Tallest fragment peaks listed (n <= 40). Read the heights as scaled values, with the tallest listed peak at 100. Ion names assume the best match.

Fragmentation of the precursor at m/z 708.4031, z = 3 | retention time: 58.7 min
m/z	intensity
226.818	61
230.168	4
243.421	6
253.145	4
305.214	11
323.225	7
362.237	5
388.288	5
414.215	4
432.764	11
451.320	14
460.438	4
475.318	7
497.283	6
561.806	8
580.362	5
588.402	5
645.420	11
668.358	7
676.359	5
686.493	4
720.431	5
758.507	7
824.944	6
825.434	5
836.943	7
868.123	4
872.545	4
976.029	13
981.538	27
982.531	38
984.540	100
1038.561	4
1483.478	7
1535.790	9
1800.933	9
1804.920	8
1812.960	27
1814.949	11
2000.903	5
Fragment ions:
ion	m/z
y1 +K[TMTpro]	451.320
y2 +E	580.362
y4(2+) +QR	432.764
y5(2+) +E	497.283
y6(2+) +E	561.806
y10	1535.790
y11(2+) +L	824.944
b1 +[TMTpro]-G	362.237
b2 +I	475.318
b3 +L	588.402
b4 +G	645.420
b5 +I	758.507
b6 +N	872.545
b12(2+)	836.943
tag ion	305.214
Peptide: [TMTpro]-GILGINEEEQREK[TMTpro]
Confidence: 99%
Modified residues: a TMTpro tag on the N-terminus and a TMTpro tag on K13 | Chemical formula: C79[13C]14H157N21[15N]4O30 | Calculated mass: 2122.1879 Da | Precursor mass error: -0.2 ppm | Matched intensity: 24% | Cleavages seen: 11 of 12 | Peptide ends: one end was not made by the enzyme | Order not fixed by the main ion series: Q10-R11

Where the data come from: The digestion used trypsin. The instrument was Orbitrap Fusion Lumos.